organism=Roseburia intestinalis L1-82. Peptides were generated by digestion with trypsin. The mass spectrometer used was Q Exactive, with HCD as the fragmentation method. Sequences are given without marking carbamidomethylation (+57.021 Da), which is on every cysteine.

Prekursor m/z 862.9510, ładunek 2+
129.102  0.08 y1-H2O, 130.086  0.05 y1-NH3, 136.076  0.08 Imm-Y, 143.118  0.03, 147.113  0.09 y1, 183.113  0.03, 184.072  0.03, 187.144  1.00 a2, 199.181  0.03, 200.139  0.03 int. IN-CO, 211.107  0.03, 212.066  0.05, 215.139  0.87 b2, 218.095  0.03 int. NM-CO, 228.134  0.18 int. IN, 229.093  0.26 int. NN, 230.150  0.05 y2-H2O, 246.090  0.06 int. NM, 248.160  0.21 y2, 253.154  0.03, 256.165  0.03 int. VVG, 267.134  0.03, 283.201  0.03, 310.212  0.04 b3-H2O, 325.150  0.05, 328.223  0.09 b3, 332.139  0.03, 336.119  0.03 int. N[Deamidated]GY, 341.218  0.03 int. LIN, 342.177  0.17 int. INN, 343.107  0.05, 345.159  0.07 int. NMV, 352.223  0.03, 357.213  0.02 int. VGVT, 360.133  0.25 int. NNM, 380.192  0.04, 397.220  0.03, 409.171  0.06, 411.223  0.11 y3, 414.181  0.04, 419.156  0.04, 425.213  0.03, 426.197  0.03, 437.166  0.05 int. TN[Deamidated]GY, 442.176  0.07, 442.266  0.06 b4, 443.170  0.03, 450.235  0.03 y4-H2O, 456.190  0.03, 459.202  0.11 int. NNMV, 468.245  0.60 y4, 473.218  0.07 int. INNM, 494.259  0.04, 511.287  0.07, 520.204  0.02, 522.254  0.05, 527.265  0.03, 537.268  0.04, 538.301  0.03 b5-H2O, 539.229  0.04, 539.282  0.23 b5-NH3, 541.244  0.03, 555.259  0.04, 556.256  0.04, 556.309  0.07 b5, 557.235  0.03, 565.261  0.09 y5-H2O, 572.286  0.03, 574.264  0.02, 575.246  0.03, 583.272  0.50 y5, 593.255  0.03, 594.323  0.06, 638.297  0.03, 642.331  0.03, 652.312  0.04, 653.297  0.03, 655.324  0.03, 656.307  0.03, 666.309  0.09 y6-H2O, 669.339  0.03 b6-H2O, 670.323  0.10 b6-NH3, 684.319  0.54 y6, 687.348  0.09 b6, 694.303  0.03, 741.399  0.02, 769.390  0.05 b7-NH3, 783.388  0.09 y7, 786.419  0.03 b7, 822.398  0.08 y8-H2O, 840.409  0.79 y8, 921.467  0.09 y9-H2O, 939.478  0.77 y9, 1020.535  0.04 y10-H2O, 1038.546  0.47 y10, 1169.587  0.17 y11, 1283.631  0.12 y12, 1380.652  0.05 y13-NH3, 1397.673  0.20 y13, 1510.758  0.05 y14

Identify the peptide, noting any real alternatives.
TLINNMVVGVTN[Deamidated]GYTK, 99%